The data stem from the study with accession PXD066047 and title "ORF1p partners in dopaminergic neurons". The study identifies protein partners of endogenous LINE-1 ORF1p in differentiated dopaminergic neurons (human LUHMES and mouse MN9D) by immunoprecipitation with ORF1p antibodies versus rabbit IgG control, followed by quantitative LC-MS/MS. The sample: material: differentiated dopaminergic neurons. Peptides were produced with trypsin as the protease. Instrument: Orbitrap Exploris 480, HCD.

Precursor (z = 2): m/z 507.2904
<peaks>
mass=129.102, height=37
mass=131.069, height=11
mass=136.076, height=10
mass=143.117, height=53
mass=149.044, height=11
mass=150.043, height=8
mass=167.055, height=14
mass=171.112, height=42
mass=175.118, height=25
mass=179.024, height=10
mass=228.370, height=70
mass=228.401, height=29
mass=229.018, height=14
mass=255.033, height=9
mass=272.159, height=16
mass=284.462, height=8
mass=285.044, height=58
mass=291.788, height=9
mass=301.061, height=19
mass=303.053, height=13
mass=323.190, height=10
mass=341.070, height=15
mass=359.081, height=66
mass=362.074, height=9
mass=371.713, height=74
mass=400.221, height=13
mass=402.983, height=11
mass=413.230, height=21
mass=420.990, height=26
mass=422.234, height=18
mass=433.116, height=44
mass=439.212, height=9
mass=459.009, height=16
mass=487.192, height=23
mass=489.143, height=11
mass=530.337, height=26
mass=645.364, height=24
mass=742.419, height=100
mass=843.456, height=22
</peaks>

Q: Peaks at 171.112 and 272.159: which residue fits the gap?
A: For a gap of 101.047, the match is threonine (T), with residue mass 101.048.

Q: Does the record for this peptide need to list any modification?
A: Modifications to report: none.

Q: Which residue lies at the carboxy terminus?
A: R = arginine.

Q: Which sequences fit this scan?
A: GLTPDQVKR
How sure: very high, 99%

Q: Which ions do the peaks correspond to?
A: 143.117 a2, 171.112 b2, 175.118 y1, 272.159 b3, 323.190 y5 2+, 371.713 y6 2+, 413.230 y7-H2O 2+, 422.234 y7 2+, 530.337 y4, 645.364 y5, 742.419 y6, 843.456 y7

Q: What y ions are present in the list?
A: y1, y4, y5, y6 and y7.